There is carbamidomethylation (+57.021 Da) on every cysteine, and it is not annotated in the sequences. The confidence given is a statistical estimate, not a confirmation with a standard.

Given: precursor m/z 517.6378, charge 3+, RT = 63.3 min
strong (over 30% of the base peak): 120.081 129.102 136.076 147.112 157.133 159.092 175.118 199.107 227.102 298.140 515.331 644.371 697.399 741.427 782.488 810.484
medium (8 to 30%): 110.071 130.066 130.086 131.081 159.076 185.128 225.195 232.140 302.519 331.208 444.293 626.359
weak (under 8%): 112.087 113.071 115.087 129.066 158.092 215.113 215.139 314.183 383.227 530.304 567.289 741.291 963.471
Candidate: AIGRELGLPEAIVGR [low] or AIGRELGIPEAIVGR [low]
The sequence fits with Ile and with Leu.
Matched peaks under the best match: 515.331 y5 | 782.488 a8 | 697.399 b7 | 741.427 y7 | 199.107 int(PE-CO) | 227.102 int(PE) | 175.118 y1 | 810.484 b8 | 157.133 a2 | 644.371 y6 | 298.140 int(PEA) | 444.293 y4 | 331.208 y3 | 185.128 b2 | 232.140 y2 | 626.359 y6-H2O | 215.113 y2-NH3 | 314.183 y3-NH3 | 112.087 imm(R-NH3) | 158.092 y1-NH3

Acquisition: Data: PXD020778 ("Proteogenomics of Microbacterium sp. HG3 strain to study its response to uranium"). Taxon: Microbacterium sp. Conditions of this sample: strain: HG3. Digestion was done with trypsin. Acquisition instrument: Q Exactive HF.